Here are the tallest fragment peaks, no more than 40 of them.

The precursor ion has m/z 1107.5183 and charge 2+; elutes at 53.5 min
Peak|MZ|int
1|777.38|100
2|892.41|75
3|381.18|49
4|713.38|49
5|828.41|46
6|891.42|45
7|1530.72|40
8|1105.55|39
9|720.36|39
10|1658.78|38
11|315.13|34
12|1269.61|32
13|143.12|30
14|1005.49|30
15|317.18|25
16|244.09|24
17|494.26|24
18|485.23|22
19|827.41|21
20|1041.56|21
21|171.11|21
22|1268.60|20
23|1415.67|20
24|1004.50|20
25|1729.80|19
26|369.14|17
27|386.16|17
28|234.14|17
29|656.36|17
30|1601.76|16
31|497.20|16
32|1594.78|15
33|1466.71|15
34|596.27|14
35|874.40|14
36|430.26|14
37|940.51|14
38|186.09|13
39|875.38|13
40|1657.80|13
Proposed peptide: AVANEAGAN(+0.98)FYTINGPELM(+15.99)SK [0.50]; or AVANEAGAN(+0.98)FYTINGPEIM(+15.99)SK [0.50]
Leucine and isoleucine cannot be told apart here.
Precursor neutral mass: 2213.022 Da
Matched peaks, taking the likeliest candidate: y(2)+ = 234.14 | y(3)+ = 381.18 | y(4)+ = 494.26 | y(6)+ = 720.36 | y(7)+ = 777.38 | y(8)+ = 891.42 | y(9)+ = 1004.50 | y(10)+ = 1105.55 | y(11)+ = 1268.60 | y(12)+ = 1415.67 | y(13)+ = 1530.72 | y(14)+ = 1601.76 | y(15)+ = 1658.78 | y(16)+ = 1729.80 | b(2)+ = 171.11 | b(5)+ = 485.23 | y(3)-CH4SO+ = 317.18 | y(4)-CH4SO+ = 430.26 | y(6)-CH4SO+ = 656.36 | y(7)-CH4SO+ = 713.38 | y(8)-NH3+ = 874.40 | y(10)-CH4SO+ = 1041.56 | y(13)-CH4SO+ = 1466.71 | y(15)-CH4SO+ = 1594.78 | b(7)-NH3+ = 596.27 | a(2)+ = 143.12 | internal-AN = 186.09 | internal-NE = 244.09 | internal-ANE = 315.13 | internal-ANEA = 386.16 | internal-AN(+0.98)FY = 497.20

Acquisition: Species of origin: Methanococcus maripaludis. The sample: material: Strep-Tactin affinity-purified protein complexes. Digestion enzyme: trypsin. Mass spectrometer used: Orbitrap Fusion Lumos.